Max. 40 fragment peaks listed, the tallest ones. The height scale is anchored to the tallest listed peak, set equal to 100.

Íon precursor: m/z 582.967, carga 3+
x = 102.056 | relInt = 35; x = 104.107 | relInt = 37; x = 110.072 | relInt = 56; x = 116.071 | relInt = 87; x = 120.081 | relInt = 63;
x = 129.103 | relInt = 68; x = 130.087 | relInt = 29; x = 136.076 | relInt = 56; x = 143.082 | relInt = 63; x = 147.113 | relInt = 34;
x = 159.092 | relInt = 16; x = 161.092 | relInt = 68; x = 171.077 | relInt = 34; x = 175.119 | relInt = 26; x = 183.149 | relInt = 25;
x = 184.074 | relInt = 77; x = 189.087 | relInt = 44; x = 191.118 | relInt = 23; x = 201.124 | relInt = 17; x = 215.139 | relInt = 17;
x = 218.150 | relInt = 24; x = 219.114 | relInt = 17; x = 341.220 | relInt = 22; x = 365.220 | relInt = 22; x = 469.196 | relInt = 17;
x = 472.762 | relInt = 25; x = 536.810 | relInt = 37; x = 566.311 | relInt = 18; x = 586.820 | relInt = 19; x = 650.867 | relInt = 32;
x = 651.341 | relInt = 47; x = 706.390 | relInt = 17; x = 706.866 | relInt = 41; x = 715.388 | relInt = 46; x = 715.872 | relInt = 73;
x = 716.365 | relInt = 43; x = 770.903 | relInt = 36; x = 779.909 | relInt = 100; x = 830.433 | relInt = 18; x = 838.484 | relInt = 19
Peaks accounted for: 147.113 is y(1) +K, 536.810 is y(8)^2, 650.867 is y(10)^2 +LD, 715.388 is y(11)^2 +E, 779.909 is y(12)^2 +E, 830.433 is y(13)^2 +T, 189.087 is b(2) +ST, 129.103 is y(1)-18, 130.087 is y(1)-17, 770.903 is y(12)-18^2, 171.077 is b(2)-18, 161.092 is a(2), 102.056 is imm(E)
Candidate sequences: {"STEELDREIERLEK": "fairly confident"}
PTMs: none | Molecular formula: C72H123N21O29 | Intensity explained: 38% | Backbone bonds with an ion: 6 of 13 | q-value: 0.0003 | Species: Neurospora crassa | Precursor neutral mass: 1745.879 Da | Order not shown by the fragments: L5-D6, R7-E13

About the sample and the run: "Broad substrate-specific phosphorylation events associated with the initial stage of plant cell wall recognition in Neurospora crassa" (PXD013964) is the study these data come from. Sample: Neurospora crassa. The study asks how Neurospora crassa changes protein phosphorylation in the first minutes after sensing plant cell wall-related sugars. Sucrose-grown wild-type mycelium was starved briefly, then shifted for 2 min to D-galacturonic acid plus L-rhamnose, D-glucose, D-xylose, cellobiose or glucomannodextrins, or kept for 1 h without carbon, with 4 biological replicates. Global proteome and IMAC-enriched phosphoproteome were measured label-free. Conditions of this sample: strain: FGSC 2489; genotype: wild type; medium: Vogel's salts, pre-grown on 2% sucrose; treatment: cellobiose; dose: 0.5%; time: 2 minute. Digestion protease: trypsin. The instrument in this experiment was Q Exactive.